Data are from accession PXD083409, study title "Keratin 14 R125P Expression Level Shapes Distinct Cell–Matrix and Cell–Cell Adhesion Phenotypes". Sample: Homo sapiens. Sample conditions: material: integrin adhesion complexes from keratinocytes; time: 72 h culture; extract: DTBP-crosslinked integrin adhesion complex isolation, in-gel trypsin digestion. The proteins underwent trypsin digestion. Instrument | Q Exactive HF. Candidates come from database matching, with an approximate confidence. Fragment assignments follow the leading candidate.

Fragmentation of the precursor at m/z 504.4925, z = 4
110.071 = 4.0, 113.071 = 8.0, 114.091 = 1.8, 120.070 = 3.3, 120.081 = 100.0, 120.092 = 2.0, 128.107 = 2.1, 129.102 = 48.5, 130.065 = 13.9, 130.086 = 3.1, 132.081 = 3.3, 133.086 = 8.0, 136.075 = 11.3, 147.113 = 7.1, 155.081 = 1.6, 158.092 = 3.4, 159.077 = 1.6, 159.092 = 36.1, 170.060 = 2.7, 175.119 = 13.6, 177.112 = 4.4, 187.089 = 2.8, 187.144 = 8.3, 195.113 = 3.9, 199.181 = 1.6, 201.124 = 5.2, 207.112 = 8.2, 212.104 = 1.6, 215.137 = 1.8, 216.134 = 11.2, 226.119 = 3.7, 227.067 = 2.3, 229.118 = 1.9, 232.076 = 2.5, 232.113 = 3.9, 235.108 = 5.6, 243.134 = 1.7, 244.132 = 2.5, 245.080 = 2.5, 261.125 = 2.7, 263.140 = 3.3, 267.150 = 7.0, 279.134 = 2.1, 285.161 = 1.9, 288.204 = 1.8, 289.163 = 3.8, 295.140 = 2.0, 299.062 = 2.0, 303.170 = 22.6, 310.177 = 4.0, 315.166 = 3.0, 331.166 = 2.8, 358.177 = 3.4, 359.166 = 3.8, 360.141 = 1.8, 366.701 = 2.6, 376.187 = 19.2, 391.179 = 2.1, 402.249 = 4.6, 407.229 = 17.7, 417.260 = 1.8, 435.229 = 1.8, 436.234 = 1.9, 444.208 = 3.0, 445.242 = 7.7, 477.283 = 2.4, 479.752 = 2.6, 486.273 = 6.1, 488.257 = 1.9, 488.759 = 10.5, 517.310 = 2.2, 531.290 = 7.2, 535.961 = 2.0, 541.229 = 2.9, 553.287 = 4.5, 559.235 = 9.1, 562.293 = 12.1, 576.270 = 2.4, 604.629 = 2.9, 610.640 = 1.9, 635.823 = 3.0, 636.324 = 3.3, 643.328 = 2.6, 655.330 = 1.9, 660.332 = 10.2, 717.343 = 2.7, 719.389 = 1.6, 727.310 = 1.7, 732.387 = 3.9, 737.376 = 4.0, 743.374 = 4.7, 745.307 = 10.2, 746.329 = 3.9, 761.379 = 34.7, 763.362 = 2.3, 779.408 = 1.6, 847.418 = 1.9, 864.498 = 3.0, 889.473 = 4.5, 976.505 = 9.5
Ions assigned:
m/z 120.081: immonium F
m/z 158.092: y1-NH3
m/z 159.092: immonium W
m/z 175.119: y1
m/z 207.112: internal FS-CO
m/z 216.134: a2
m/z 226.119: b2-H2O
m/z 235.108: internal FS
m/z 243.134: internal EL
m/z 244.132: b2
m/z 289.163: y2
m/z 315.166: b3
m/z 360.141: internal TEE
m/z 402.249: y3
m/z 436.234: y7-H2O²⁺
m/z 444.208: b4
m/z 445.242: y7²⁺
m/z 479.752: y8-H2O²⁺
m/z 488.759: y8²⁺
m/z 531.290: y4
m/z 541.229: b5-H2O
m/z 553.287: y9-H2O²⁺
m/z 559.235: b5
m/z 562.293: y9²⁺
m/z 576.270: b14³⁺
m/z 635.823: y10²⁺
m/z 636.324: y10²⁺ isotope
m/z 660.332: y5
m/z 727.310: b6-H2O
m/z 743.374: y6-H2O
m/z 745.307: b6
m/z 761.379: y6
m/z 889.473: y7
m/z 976.505: y8
First choice: KDAEDWFFSKTEELNR
Confidence in the match: confident, 99%
Next best: none close
Modified residues: none
Molecular formula: C90H131N23O30
Calculated monoisotopic mass: 2013.9432 Da
Precursor mass error: -1.2 ppm
Backbone bonds with an ion: 14 of 15
Source protein: Keratin, type I cytoskeletal 17 (KRT17, Q04695)
Organism: Homo sapiens
Neutral mass: 2013.941 Da